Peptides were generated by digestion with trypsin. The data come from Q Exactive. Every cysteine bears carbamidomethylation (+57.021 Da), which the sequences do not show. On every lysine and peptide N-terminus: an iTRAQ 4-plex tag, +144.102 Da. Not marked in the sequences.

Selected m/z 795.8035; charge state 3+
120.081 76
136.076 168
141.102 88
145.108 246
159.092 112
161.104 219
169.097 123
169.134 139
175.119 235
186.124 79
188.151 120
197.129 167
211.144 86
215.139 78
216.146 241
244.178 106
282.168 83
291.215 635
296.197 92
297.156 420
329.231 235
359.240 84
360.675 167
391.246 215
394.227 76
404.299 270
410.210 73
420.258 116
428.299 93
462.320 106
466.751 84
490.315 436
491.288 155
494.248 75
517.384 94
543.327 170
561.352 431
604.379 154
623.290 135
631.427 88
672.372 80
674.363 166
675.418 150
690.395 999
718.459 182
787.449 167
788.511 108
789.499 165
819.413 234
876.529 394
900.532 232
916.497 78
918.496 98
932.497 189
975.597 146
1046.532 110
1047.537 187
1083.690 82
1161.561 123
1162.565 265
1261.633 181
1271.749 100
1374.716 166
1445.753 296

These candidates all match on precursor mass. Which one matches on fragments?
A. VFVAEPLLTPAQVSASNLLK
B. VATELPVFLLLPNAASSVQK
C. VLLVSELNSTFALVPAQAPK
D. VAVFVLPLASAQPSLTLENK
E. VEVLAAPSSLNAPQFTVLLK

VFVAEPLLTPAQVSASNLLK, candidate A. The b and y ion matches total 16 for A, 3 for B, 2 for C, 3 for D and 4 for E.

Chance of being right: 99%
Peak labels:
- b5, 690.40
- y1, 291.22
- b3, 490.32
- b4, 561.35
- internal-PAQ, 297.16
- y7, 876.53
- y2, 404.30
- whole tag, 145.11
- b7, 900.53
- b2, 391.25
- y5, 718.46
- y9-H2O^2, 543.33
- b6, 787.45
- internal-LT-H2O, 197.13
- y6, 789.50
- y8, 975.60
- internal-PA, 169.10
- a3, 462.32
- b1, 244.18
- y11, 1271.75
- y3, 517.38
- internal-PA-CO, 141.10
- y4, 631.43
- internal-PL, 211.14
- internal-LT, 215.14
- F immonium, 120.08